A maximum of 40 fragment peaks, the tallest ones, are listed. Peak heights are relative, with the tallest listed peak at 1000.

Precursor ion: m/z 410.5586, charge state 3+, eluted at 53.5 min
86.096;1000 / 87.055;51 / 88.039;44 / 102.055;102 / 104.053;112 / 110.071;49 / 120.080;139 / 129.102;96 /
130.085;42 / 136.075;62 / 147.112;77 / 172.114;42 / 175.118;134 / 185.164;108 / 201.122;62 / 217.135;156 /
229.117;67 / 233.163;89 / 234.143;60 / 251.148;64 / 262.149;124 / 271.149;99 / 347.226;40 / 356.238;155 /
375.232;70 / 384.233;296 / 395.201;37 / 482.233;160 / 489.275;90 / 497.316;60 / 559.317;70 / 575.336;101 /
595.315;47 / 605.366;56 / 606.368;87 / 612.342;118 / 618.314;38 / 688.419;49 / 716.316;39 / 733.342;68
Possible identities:
#1 RNLLDENLSR [0.99]
Mods: none; Monoisotopic mass: 1228.6524 Da; Bond coverage: 8 of 9; From protein: Desmoplakin b (LOC115591463, A0A671W225); Position in protein: 2127-2136; Precursor neutral mass: 1228.654 Da; Order taken from the database: R1-N2
Ion assignments:
| m/z | ion |
|---|---|
| 175.118 | y1 |
| 262.149 | y2 |
| 375.232 | y3 |
| 489.275 | y4 |
| 618.314 | y5 |
| 733.342 | y6 |
| 271.149 | b2 |
| 384.233 | b3 |
| 497.316 | b4 |
| 612.342 | b5 |
| 716.316 | y6-NH3 |
| 595.315 | b5-NH3 |
| 356.238 | a3 |
| 201.122 | internal LS |
| 229.117 | internal LD |
| 86.096 | imm(L/I) |
| 87.055 | imm(N) |
| 88.039 | imm(D) |
| 102.055 | imm(E) |

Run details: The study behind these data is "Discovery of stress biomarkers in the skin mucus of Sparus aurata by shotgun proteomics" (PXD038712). Biological source: Sparus aurata. Recorded for this sample: material: skin mucus; treatment: hypoxia. Enzyme used for proteolysis: trypsin. Instrument = Q Exactive.